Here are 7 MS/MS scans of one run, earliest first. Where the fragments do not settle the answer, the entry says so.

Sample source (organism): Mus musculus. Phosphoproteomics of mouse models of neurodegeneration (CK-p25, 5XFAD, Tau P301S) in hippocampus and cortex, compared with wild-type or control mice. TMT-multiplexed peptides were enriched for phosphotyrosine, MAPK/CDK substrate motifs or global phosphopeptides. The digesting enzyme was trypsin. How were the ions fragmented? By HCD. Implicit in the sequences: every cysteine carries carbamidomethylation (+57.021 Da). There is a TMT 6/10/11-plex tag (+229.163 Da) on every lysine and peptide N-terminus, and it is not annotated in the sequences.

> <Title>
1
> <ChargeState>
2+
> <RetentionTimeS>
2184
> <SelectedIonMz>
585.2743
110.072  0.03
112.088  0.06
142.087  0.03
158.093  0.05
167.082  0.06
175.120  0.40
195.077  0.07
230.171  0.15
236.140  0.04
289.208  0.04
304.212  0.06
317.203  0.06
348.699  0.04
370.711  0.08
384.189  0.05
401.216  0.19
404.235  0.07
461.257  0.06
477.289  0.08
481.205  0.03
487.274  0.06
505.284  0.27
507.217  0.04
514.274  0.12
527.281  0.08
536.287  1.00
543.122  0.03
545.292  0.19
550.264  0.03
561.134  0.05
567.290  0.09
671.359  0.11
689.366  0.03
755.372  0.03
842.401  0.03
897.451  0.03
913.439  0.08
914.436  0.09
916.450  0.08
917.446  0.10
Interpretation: SSTPS[Phospho]PER, 99%
Peak annotations:
| m/z | ion |
|---|---|
| 175.120 | y1 |
| 401.216 | y3 |
| 317.203 | b1 |
| 404.235 | b2 |
| 505.284 | b3 |
| 158.093 | y1-17 |
| 384.189 | y3-17 |
| 567.290 | y5-98 |
| 755.372 | y7-98 |
| 487.274 | b3-18 |
| 671.359 | b5-98 |
| 897.451 | b7-98 |
| 289.208 | a1 |
| 477.289 | a3 |
| 536.287 | precursor-98^2 |
| 112.088 | imm R-17 |
| 230.171 | cleaved tag |

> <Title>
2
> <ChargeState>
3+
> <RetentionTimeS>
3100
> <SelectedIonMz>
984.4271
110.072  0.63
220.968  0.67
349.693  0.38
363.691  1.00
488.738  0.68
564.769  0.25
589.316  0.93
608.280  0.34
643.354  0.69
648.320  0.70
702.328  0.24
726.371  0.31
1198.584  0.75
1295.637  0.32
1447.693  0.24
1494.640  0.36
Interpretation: SGTNHYSTSSCTPPANGTDS[Phospho]IM[Oxidation]ANR, 20% or SGTNHYSTSSCT[Phospho]PPANGTDSIM[Oxidation]ANR, 15% or SGTNHYSTSSCTPPANGT[Phospho]DSIM[Oxidation]ANR, 10% or SGTNHYSTSS[Phospho]CTPPANGTDSIM[Oxidation]ANR, 5% or something else, 50%
Peak annotations for the first candidate:
| m/z | ion |
|---|---|
| 589.316 | b4 |
| 726.371 | b5 |
| 363.691 | b5^2 |
| 488.738 | b7^2 |
| 1494.640 | b12-18 |
| 110.072 | imm H |

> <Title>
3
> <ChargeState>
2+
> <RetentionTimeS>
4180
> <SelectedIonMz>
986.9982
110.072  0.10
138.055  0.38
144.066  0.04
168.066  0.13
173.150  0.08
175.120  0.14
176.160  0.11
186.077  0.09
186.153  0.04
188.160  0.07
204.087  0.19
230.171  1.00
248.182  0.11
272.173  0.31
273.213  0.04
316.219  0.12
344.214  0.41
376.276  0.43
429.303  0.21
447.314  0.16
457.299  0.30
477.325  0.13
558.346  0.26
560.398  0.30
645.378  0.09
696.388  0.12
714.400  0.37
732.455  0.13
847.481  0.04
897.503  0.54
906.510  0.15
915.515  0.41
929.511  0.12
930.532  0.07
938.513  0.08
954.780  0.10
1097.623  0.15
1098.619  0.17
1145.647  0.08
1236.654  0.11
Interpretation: NLTSS[Phospho]PAM[Oxidation]NGDLAK, 95%
Peak annotations:
| m/z | ion |
|---|---|
| 376.276 | y1 |
| 447.314 | y2 |
| 560.398 | y3 |
| 344.214 | b1 |
| 457.299 | b2 |
| 558.346 | b3 |
| 645.378 | b4 |
| 1097.623 | y9-64 |
| 714.400 | b5-98 |
| 316.219 | a1 |
| 429.303 | a2 |
| 230.171 | cleaved tag |
| 1098.619 | y9-64 iso1 |

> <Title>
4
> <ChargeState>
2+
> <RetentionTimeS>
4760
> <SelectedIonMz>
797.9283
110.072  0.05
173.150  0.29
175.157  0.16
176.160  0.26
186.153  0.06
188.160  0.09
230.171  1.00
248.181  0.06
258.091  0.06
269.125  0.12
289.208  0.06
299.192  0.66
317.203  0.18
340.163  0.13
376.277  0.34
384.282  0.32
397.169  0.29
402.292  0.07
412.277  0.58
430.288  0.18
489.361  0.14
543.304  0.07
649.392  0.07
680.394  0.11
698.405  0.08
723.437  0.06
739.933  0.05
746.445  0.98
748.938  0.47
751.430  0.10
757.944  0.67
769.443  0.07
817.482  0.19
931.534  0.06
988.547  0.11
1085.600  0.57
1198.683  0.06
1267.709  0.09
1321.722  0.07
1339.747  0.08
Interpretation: S[Phospho]LPGNAPCLK, 99%
Peak annotations:
| m/z | ion |
|---|---|
| 376.277 | y1 |
| 489.361 | y2 |
| 649.392 | y3 |
| 746.445 | y4 |
| 817.482 | y5 |
| 931.534 | y6 |
| 988.547 | y7 |
| 1085.600 | y8 |
| 543.304 | y8^2 |
| 1198.683 | y9 |
| 397.169 | b1 |
| 412.277 | b2-98 |
| 680.394 | b5-98 |
| 751.430 | b6-98 |
| 748.938 | precursor-98^2 |
| 258.091 | int PC |
| 269.125 | int PGN |
| 340.163 | int PGNA |
| 230.171 | cleaved tag |

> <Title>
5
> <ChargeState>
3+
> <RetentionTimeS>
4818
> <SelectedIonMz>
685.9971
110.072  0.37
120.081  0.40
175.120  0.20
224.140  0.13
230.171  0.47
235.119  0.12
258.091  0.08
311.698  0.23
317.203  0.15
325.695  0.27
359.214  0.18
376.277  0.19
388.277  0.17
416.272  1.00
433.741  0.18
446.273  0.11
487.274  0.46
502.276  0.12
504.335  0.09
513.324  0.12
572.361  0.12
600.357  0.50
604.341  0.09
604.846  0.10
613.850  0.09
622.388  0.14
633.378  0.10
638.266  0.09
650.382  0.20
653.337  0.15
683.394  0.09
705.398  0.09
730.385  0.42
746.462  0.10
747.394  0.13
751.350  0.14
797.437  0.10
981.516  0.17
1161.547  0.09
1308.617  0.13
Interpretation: SVPHFS[Phospho]EEEKEAE, 99%
Peak annotations:
| m/z | ion |
|---|---|
| 705.398 | y4 |
| 317.203 | b1 |
| 416.272 | b2 |
| 513.324 | b3 |
| 650.382 | b4 |
| 325.695 | b4^2 |
| 1161.547 | y8-98 |
| 1308.617 | y9-98 |
| 433.741 | b6-98^2 |
| 388.277 | a2 |
| 622.388 | a4 |
| 653.337 | precursor-98^3 |
| 235.119 | int PH |
| 110.072 | imm H |
| 120.081 | imm F |
| 230.171 | cleaved tag |

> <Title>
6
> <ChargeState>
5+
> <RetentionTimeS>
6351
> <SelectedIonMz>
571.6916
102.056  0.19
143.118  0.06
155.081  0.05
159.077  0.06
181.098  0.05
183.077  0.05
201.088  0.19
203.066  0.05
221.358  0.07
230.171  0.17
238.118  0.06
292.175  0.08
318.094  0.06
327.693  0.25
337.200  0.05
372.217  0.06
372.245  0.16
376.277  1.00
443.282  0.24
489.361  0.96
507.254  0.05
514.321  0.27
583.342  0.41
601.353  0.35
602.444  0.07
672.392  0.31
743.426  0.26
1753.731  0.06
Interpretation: AAAASAAEAGIAT[Phospho]PGTEDSDDALLK, 60% or AAAASAAEAGIATPGTEDS[Phospho]DDALLK, 20% or AAAASAAEAGIATPGT[Phospho]EDSDDALLK, 10%
Peak annotations for the first candidate:
| m/z | ion |
|---|---|
| 376.277 | y1 |
| 489.361 | y2 |
| 602.444 | y3 |
| 372.245 | b2 |
| 443.282 | b3 |
| 514.321 | b4 |
| 601.353 | b5 |
| 672.392 | b6 |
| 743.426 | b7 |
| 583.342 | b5-18 |
| 155.081 | int PG |
| 159.077 | int AS |
| 183.077 | int AE-18 |
| 201.088 | int AE |
| 203.066 | int DS |
| 318.094 | int DSD |
| 102.056 | imm E |
| 230.171 | cleaved tag |

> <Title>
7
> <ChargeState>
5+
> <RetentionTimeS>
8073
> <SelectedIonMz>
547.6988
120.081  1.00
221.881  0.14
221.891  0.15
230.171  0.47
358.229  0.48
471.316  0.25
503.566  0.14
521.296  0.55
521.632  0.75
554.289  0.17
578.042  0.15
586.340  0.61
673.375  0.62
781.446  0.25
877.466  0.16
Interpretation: QIDSFGVVPESGSLKS[Phospho]PHRR, 50% or QIDSFGVVPES[Phospho]GSLKSPHRR, 20% or QIDSFGVVPESGS[Phospho]LKSPHRR, 20%
Peak annotations for the first candidate:
| m/z | ion |
|---|---|
| 358.229 | b1 |
| 471.316 | b2 |
| 586.340 | b3 |
| 673.375 | b4 |
| 877.466 | b6 |
| 781.446 | y12-98^2 |
| 120.081 | imm F |
| 230.171 | cleaved tag |